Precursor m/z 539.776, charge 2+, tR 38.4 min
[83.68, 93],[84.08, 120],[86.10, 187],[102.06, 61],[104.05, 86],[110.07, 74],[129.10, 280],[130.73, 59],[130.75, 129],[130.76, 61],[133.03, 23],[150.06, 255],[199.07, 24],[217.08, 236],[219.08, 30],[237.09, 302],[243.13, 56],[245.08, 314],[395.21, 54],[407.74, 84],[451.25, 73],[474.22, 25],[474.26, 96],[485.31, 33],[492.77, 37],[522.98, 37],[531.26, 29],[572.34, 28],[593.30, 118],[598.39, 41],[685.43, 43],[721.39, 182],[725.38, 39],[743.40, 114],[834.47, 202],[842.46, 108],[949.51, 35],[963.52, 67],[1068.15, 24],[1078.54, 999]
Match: DELKKEVSM (0.99)
Share of listed intensity explained: 73%
Backbone bonds with an ion: 7 of 8
Protein: Sodium/potassium-transporting ATPase subunit alpha-1 (ATP1A1, P05023)
Residues: 33-41
Stretches of unproven order: K5-E6
Matched peaks:
1078.54,precursor
245.08,b2
237.09,y2
150.06,y1
217.08,a2
834.47,y7
86.10,Imm-L/I
721.39,y6
84.08,Imm-K-NH3
593.30,y5
743.40,b6
842.46,b7
104.05,Imm-M
963.52,y8
102.06,Imm-E
243.13,int. EL
725.38,b6-H2O
485.31,int. KKEV
219.08,y2-H2O
531.26,precursor-NH3^2

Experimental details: Species: Homo sapiens. Sample details: material: lung tumor tissue; clinical group: non-small cell lung carcinoma; extract: MHC class I immunoprecipitation (W6/32), eluted peptides. Was there a digestion step? No, the peptides were measured without protease treatment. Which instrument? orbitrap.